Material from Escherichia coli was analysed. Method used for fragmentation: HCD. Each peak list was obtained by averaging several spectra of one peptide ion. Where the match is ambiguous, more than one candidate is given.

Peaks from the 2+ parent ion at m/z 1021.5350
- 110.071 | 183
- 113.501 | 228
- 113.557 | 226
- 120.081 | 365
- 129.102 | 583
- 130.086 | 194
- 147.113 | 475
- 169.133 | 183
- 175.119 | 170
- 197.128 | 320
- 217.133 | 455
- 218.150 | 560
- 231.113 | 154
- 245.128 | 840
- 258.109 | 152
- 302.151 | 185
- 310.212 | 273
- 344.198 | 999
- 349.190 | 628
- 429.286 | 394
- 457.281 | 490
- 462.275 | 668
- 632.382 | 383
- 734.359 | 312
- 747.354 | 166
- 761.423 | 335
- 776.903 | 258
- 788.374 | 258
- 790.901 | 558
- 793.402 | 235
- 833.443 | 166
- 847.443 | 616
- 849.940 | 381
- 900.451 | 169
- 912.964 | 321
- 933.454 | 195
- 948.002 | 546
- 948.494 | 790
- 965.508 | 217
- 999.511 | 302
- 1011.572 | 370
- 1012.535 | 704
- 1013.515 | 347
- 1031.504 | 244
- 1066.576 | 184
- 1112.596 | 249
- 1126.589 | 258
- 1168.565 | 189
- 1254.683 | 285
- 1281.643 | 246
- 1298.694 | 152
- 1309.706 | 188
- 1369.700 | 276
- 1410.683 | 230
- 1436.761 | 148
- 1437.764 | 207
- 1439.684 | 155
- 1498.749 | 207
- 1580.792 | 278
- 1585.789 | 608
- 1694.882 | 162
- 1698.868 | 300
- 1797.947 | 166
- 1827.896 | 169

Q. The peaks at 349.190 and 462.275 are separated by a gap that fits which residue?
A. Gap: 113.085 | Match: leucine or isoleucine (L/I) | Residue mass: 113.084

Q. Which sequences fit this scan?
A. FPVISEDKDHIEGILMAK
Match probability: 99%

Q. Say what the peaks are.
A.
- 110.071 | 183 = Imm-H
- 113.501 | 228 = unassigned
- 113.557 | 226 = unassigned
- 120.081 | 365 = Imm-F
- 129.102 | 583 = y1-H2O
- 130.086 | 194 = y1-NH3
- 147.113 | 475 = y1
- 169.133 | 183 = internal PV-CO
- 175.119 | 170 = unassigned
- 197.128 | 320 = internal PV
- 217.133 | 455 = a2
- 218.150 | 560 = y2
- 231.113 | 154 = unassigned
- 245.128 | 840 = b2
- 258.109 | 152 = unassigned
- 302.151 | 185 = unassigned
- 310.212 | 273 = internal PVI
- 344.198 | 999 = b3
- 349.190 | 628 = y3
- 429.286 | 394 = a4
- 457.281 | 490 = b4
- 462.275 | 668 = y4
- 632.382 | 383 = y6
- 734.359 | 312 = b13(2+)
- 747.354 | 166 = unassigned
- 761.423 | 335 = y7
- 776.903 | 258 = unassigned
- 788.374 | 258 = b7
- 790.901 | 558 = b14(2+)
- 793.402 | 235 = y14(2+)
- 833.443 | 166 = unassigned
- 847.443 | 616 = b15(2+)
- 849.940 | 381 = y15(2+)
- 900.451 | 169 = unassigned
- 912.964 | 321 = b16(2+)
- 933.454 | 195 = unassigned
- 948.002 | 546 = y17(2+)
- 948.494 | 790 = y17(2+) isotope
- 965.508 | 217 = unassigned
- 999.511 | 302 = unassigned
- 1011.572 | 370 = y9
- 1012.535 | 704 = parent-H2O(2+)
- 1013.515 | 347 = unassigned
- 1031.504 | 244 = b9
- 1066.576 | 184 = unassigned
- 1112.596 | 249 = unassigned
- 1126.589 | 258 = y10
- 1168.565 | 189 = b10
- 1254.683 | 285 = y11
- 1281.643 | 246 = b11
- 1298.694 | 152 = unassigned
- 1309.706 | 188 = unassigned
- 1369.700 | 276 = y12
- 1410.683 | 230 = b12
- 1436.761 | 148 = unassigned
- 1437.764 | 207 = unassigned
- 1439.684 | 155 = unassigned
- 1498.749 | 207 = y13
- 1580.792 | 278 = b14
- 1585.789 | 608 = y14
- 1694.882 | 162 = unassigned
- 1698.868 | 300 = y15
- 1797.947 | 166 = y16
- 1827.896 | 169 = unassigned